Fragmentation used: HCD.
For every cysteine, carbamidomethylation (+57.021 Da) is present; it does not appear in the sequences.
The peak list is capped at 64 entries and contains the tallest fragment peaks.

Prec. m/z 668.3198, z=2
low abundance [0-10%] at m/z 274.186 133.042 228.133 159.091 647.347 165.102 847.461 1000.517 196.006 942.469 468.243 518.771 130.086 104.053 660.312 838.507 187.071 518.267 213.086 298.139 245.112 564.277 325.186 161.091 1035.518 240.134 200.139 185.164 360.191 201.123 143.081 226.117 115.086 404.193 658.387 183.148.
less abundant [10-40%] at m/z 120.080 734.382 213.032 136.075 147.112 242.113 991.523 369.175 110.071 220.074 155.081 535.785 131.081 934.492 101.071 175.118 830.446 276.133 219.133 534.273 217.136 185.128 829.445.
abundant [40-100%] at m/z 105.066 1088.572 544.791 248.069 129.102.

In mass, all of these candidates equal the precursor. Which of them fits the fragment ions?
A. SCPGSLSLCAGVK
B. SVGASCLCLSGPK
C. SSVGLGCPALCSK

A
Matched ions (b and y): 10 for A, 1 for B and 2 for C.

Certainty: firm
Fragment ions: y(11) 1088.572, y(11)^2 544.791, b(2) 248.069, y(1)-18 129.102, y(7) 734.382, y(1) 147.112, int PGS 242.113, y(10) 991.523, a(2) 220.074, y(11)-18^2 535.785, y(9) 934.492, y(8)-17 830.446, y(5) 534.273, y(8)-18 829.445, Imm-C(cam) 133.042, int AGV 228.133, y(6) 647.347, y(8) 847.461, y(1)-17 130.086